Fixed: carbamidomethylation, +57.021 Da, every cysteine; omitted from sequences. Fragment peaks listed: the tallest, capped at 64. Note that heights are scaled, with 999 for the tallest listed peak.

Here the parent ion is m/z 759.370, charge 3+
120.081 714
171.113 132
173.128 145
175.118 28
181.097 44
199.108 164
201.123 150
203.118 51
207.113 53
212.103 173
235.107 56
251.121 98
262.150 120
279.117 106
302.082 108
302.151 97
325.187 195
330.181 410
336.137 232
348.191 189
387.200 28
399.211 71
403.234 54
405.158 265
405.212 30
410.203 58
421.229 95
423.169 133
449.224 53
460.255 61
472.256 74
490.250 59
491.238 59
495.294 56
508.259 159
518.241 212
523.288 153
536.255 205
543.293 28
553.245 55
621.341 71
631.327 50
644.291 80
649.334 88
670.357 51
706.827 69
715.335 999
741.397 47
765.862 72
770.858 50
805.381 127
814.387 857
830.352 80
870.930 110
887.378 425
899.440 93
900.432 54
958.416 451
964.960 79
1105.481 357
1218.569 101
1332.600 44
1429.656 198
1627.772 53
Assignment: ISFMGLPTPNLFAGGENMHSR [probable]; alternatively LSFMGLPTPNLFAGGENMHSR [outside chance]
I/L variants: identical fragment masses.
Backbone bonds with an ion: 17 of 20
Observed mass: 2275.088 Da
Order not shown by the fragments: I1-S2, G15-E16, N17-M18
Matched peaks (first sequence):
| m/z | ion |
|---|---|
| 175.118 | y1 |
| 262.150 | y2 |
| 399.211 | y3 |
| 644.291 | y5 |
| 830.352 | y7 |
| 887.378 | y8 |
| 958.416 | y9 |
| 1105.481 | y10 |
| 553.245 | y10²⁺ |
| 1218.569 | y11 |
| 1332.600 | y12 |
| 1429.656 | y13 |
| 715.335 | y13²⁺ |
| 765.862 | y14²⁺ |
| 1627.772 | y15 |
| 814.387 | y15²⁺ |
| 870.930 | y16²⁺ |
| 899.440 | y17²⁺ |
| 964.960 | y18²⁺ |
| 201.123 | b2 |
| 348.191 | b3 |
| 536.255 | b5 |
| 649.334 | b6 |
| 706.827 | y13-NH3²⁺ |
| 805.381 | y15-H2O²⁺ |
| 330.181 | b3-H2O |
| 518.241 | b5-H2O |
| 631.327 | b6-H2O |
| 173.128 | a2 |
| 508.259 | a5 |
| 621.341 | a6 |
| 171.113 | int GL |
| 181.097 | int PT-H2O |
| 199.108 | int PT |
| 207.113 | int SF-CO |
| 212.103 | int PN |
| 235.107 | int SF |
| 251.121 | int FM-CO |
| 279.117 | int FM |
| 302.151 | int MGL |
| 325.187 | int PNL |
| 336.137 | int FMG |
| 410.203 | int PTPN |
| 423.169 | int SFMG |
| 449.224 | int FMGL |
| 472.256 | int PNLF |
| 523.288 | int PTPNL |
| 543.293 | int PNLFA |
| 670.357 | int PTPNLF |
| 120.081 | imm. F |

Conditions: The digestion used trypsin. Mass spectrometer: Q Exactive HF. Fragmentation method: HCD.